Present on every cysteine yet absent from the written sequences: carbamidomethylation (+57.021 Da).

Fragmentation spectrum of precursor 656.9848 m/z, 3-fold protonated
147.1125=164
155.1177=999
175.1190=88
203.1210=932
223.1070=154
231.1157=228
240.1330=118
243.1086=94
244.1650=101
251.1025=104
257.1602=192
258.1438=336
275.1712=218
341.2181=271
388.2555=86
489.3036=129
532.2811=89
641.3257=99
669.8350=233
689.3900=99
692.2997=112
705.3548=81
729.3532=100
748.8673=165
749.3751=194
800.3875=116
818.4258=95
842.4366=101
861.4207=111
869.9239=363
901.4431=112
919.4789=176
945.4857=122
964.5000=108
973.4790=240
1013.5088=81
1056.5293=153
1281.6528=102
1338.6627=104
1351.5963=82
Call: VMGGQSAGPQHTEAETIQK
Conf.: 0.99
Molecular formula: C81H133N25O30S
Monoisotopic mass: 1967.9371 Da
Mass error: -2.3 ppm
Taxon: Homo sapiens
Precursor neutral mass: 1967.933 Da
Peak labels: 147.1125 (y1+), 203.1210 (a2+), 231.1157 (b2+), 243.1086 (GGQ internal), 257.1602 (y2-H2O+), 258.1438 (y2-NH3+), 275.1712 (y2+), 388.2555 (y3+), 489.3036 (y4+), 641.3257 (y11++), 669.8350 (y12++), 689.3900 (y6+), 705.3548 (y13++), 748.8673 (y14++), 749.3751 (y14++ iso1), 818.4258 (y7+), 869.9239 (y17++), 919.4789 (y8+), 1056.5293 (y9+), 1281.6528 (y11+), 1338.6627 (y12+), 1351.5963 (b14+)

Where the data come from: The sample material stems from Homo sapiens. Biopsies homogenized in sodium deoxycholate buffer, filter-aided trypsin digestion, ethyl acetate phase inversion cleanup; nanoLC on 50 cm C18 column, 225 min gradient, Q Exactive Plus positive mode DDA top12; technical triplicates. The data were collected using HCD fragmentation.